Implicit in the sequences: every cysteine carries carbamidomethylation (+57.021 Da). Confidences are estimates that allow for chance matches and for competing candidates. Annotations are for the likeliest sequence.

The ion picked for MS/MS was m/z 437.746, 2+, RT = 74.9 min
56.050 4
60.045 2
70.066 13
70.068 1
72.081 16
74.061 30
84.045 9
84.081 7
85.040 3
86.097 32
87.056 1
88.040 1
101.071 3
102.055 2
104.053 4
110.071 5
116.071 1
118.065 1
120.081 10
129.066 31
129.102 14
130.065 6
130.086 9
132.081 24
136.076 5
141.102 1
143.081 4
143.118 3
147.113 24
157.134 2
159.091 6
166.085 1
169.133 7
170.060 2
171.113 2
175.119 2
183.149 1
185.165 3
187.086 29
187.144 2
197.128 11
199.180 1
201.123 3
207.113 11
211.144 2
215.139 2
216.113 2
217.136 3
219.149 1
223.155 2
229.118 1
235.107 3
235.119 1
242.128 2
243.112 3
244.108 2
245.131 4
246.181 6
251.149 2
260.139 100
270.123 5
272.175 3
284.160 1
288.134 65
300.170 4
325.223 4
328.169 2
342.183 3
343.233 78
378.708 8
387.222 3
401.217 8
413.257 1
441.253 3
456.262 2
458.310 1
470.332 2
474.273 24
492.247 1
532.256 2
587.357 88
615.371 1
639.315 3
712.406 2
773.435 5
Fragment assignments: 147.113 -> y1 +K | 246.181 -> y2 +V | 343.233 -> y3 +P | 474.273 -> y4 +M | 587.357 -> y5 +L | 773.435 -> y6 +W | 387.222 -> y6++ | 288.134 -> b2 +TW | 401.217 -> b3 +L | 532.256 -> b4 +M | 129.102 -> y1-H2O | 130.086 -> y1-NH3 | 325.223 -> y3-H2O | 456.262 -> y4-H2O | 378.708 -> y6-NH3++ | 270.123 -> b2-H2O | 74.061 -> a1 | 260.139 -> a2 | 169.133 -> internal PV-CO | 197.128 -> internal PV | 217.136 -> internal LM-CO | 245.131 -> internal LM | 272.175 -> internal WL-CO | 300.170 -> internal WL | 328.169 -> internal MPV | 342.183 -> internal LMP | 441.253 -> internal LMPV | 70.066 -> P immonium | 72.081 -> V immonium | 84.081 -> K-NH3 immonium | 86.097 -> L/I immonium | 104.053 -> M immonium | 159.091 -> W immonium
Peptide: TWLMPVK
ID confidence: firm
Chemical formula: C42H67N9O9S
Calculated mass: 873.4782 Da
Backbone bonds with an ion: 6 of 6

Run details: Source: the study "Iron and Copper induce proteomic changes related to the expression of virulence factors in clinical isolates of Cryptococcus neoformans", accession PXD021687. The sample was taken from Cryptococcus neoformans VNI. Cells were broken by bead beating in lysis buffer and the cytoplasmic extract was cleaned on a concentrator gel. Proteins were reduced, alkylated and digested in-gel with trypsin. Label-free nanoLC-MS/MS was run on an EASY-nLC1000 with a Q Exactive HF. Conditions of this sample: strain: clinical isolate 2807 (VNI); material: cytoplasmic protein extract of yeast cells; medium: minimal medium. The protease here was trypsin. MS/MS acquired on Q Exactive HF.